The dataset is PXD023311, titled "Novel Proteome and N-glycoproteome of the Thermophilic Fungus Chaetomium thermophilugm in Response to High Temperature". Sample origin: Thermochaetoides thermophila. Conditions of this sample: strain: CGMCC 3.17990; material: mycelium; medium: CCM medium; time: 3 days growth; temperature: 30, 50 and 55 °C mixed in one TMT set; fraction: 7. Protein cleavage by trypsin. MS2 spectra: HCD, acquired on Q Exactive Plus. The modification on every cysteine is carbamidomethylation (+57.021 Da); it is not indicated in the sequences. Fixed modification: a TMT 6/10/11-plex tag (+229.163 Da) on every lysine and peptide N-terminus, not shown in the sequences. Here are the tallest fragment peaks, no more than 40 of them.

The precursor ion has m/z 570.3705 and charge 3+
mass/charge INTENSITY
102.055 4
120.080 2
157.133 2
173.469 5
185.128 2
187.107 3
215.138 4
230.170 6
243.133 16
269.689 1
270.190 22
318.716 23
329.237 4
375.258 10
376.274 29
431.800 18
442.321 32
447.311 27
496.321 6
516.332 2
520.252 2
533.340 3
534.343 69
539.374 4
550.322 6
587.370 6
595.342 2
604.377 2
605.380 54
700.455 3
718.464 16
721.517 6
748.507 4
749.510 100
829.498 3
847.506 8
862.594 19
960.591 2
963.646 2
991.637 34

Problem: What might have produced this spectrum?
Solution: VLPPLLELASAK
Estimated probability: 0.99

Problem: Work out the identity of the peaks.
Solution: 102.06 (imm E), 157.13 (int LA-CO), 185.13 (int LA), 215.14 (int LE-CO), 230.17 (whole tag), 243.13 (int LE), 329.24 (b1), 376.27 (y1), 442.32 (b2), 447.31 (y2), 516.33 (y3-H2O), 534.34 (y3), 539.37 (b3), 550.32 (int PPLLE), 587.37 (y4-H2O), 605.38 (y4), 700.46 (y5-H2O), 718.46 (y5), 721.52 (a5), 749.51 (b5), 829.50 (y6-H2O), 847.51 (y6), 862.59 (b6), 960.59 (y7), 963.65 (a7), 991.64 (b7)

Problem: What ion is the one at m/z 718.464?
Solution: The annotation at m/z 718.464 is y5, which stands for the last 5 residues (LASAK), charge 1+.

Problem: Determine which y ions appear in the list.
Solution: y1, y2, y3, y4, y5, y6 and y7.

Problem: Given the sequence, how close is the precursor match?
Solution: We calculate m/z 570.3708, so the error is -0.4 ppm.